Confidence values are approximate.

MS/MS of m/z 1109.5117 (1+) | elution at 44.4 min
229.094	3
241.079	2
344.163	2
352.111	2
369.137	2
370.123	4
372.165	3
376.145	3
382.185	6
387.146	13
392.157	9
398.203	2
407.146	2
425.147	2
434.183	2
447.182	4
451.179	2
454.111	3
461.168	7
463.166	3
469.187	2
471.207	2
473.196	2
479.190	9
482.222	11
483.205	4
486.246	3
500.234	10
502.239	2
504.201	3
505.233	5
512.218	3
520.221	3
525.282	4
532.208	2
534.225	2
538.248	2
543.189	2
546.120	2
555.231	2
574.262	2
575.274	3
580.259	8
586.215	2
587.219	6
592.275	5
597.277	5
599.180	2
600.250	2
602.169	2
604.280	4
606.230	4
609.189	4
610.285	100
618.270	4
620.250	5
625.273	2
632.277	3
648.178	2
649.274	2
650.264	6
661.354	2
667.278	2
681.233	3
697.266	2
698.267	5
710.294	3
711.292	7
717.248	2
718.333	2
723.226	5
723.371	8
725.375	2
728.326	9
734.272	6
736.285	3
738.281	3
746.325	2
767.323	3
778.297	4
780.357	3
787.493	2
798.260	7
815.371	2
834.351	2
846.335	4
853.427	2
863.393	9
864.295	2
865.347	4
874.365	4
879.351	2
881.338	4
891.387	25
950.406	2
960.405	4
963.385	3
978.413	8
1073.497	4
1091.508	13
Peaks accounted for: 382.19 y3 +YSL; 610.29 y5 +PM; 723.37 y6 +L; 387.15 b3 +QEE; 500.23 b4 +L; 597.28 b5 +P; 728.33 b6 +M; 891.39 b7 +Y; 978.41 b8 +S; 592.28 y5-H2O; 482.22 b4-H2O; 483.21 b4-NH3; 580.26 b5-NH3; 710.29 b6-H2O; 711.29 b6-NH3; 874.37 b7-NH3; 960.41 b8-H2O; 863.39 a7; 1091.51 precursor-H2O; 229.09 internal PM; 392.16 internal PMY; 479.19 internal PMYS
Putative IDs: {"QEELPMYSL": "secure"}
Theoretical neutral mass: 1108.5111 Da | Mass error: -6.0 ppm | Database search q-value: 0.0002

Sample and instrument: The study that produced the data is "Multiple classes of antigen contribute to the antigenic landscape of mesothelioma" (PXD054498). The sample was obtained from Homo sapiens. Sample conditions: material: pleural effusion cells; clinical group: epithelioid malignant pleural mesothelioma; extract: HLA class I peptides (W6/32 immunoprecipitation). Keep in mind that nobody digested this sample with a protease before measuring it. Mass spectrometer: Bruker Daltonics timsTOF series.